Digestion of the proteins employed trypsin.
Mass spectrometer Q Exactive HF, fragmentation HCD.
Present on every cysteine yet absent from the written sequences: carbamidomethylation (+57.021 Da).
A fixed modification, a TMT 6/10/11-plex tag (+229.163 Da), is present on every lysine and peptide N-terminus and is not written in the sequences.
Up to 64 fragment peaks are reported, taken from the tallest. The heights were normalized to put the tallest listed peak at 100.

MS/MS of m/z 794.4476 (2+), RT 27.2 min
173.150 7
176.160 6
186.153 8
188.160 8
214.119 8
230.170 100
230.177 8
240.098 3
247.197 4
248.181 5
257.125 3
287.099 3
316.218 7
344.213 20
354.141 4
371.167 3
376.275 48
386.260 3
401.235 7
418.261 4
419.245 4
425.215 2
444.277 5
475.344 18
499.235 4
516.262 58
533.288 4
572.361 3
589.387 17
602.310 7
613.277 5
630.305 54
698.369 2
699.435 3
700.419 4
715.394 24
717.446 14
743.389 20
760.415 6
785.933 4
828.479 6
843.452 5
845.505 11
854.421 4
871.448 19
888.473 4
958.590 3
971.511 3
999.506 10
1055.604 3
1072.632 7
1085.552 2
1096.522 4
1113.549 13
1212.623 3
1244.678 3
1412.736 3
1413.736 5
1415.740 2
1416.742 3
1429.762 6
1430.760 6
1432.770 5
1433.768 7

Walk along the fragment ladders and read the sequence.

The precursor at m/z 794.4476 with charge 2+ has a neutral mass of 1586.881 Da.

y series, reading in from the C-terminus, initial value water plus a proton (19.018):
y1 376.275: +357.257 = K(+229.16)
y2 475.344: +99.069 = V
y3 589.387: +114.043 = N
y4 717.446: +128.059 = Q
y5 845.505: +128.059 = Q
y6 958.590: +113.085 = L/I
y7 1072.632: +114.042 = N
y9 1244.678: +172.046 = a mass that would fit D + G
MH+ - last y ion: 343.21 = N with the terminal +229.16

The b series goes from the N-terminus, and its starting value is a proton (1.007):
b1 344.213: +343.206 = N with the terminal +229.16
b2 401.235: +57.022 = G
b3 516.262: +115.027 = D
b4 630.305: +114.043 = N
b5 743.389: +113.084 = L/I
b6 871.448: +128.059 = Q
b7 999.506: +128.058 = Q
b8 1113.549: +114.043 = N
b9 1212.623: +99.074 = V
(MH+ - H2O) less the final b ion: 357.25 = K(+229.16)

NGDNIQQNVK matches; calculated mass 1586.878 Da. Caveat: nothing in these steps tells L from I.

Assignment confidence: very strong, 99%
Peak identities: 376.28 = y1, 475.34 = y2, 589.39 = y3, 717.45 = y4, 845.51 = y5, 958.59 = y6, 1072.63 = y7, 1244.68 = y9, 344.21 = b1, 401.24 = b2, 516.26 = b3, 630.31 = b4, 743.39 = b5, 871.45 = b6, 999.51 = b7, 1113.55 = b8, 1212.62 = b9, 572.36 = y3-NH3, 699.44 = y4-H2O, 700.42 = y4-NH3, 828.48 = y5-NH3, 1055.60 = y7-NH3, 499.24 = b3-NH3, 613.28 = b4-NH3, 854.42 = b6-NH3, 1096.52 = b8-NH3, 316.22 = a1, 602.31 = a4, 715.39 = a5, 843.45 = a6, 971.51 = a7, 1085.55 = a8, 785.93 = p-NH3^2, 214.12 = int NV, 257.13 = int QQ, 287.10 = int GDN, 371.17 = int QQN, 230.17 = intact tag